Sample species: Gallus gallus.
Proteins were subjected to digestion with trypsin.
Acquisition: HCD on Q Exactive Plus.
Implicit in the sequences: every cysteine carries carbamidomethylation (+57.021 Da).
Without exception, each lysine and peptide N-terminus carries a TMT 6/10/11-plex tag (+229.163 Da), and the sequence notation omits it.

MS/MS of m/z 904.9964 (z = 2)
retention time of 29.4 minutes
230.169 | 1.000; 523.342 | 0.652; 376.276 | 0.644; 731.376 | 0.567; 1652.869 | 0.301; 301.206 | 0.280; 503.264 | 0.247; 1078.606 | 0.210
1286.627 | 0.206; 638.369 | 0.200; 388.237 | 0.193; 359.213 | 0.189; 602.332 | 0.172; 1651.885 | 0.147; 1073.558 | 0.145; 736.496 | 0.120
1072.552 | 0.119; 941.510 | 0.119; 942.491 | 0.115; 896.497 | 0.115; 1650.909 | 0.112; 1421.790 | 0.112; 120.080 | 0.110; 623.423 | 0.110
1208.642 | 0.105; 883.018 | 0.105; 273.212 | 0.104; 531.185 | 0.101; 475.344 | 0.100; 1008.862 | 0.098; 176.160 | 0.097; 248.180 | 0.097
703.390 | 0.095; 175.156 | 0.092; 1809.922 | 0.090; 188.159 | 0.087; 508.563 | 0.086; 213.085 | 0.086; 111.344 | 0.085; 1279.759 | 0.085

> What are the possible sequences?
EGSVEPIMVDFK 0.99

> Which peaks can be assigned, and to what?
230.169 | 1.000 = intact tag; 523.342 | 0.652 = y2+; 376.276 | 0.644 = y1+; 731.376 | 0.567 = b5+; 1652.869 | 0.301 = ?; 301.206 | 0.280 = ?; 503.264 | 0.247 = b3+; 1078.606 | 0.210 = y7+
1286.627 | 0.206 = ?; 638.369 | 0.200 = y3+; 388.237 | 0.193 = a2+; 359.213 | 0.189 = b1+; 602.332 | 0.172 = b4+; 1651.885 | 0.147 = ?; 1073.558 | 0.145 = b8+ 13C; 736.496 | 0.120 = ?
1072.552 | 0.119 = b8+; 941.510 | 0.119 = b7+; 942.491 | 0.115 = ?; 896.497 | 0.115 = ?; 1650.909 | 0.112 = ?; 1421.790 | 0.112 = ?; 120.080 | 0.110 = F immonium; 623.423 | 0.110 = ?
1208.642 | 0.105 = ?; 883.018 | 0.105 = ?; 273.212 | 0.104 = ?; 531.185 | 0.101 = ?; 475.344 | 0.100 = ?; 1008.862 | 0.098 = ?; 176.160 | 0.097 = ?; 248.180 | 0.097 = ?
703.390 | 0.095 = ?; 175.156 | 0.092 = ?; 1809.922 | 0.090 = ?; 188.159 | 0.087 = ?; 508.563 | 0.086 = ?; 213.085 | 0.086 = ?; 111.344 | 0.085 = ?; 1279.759 | 0.085 = ?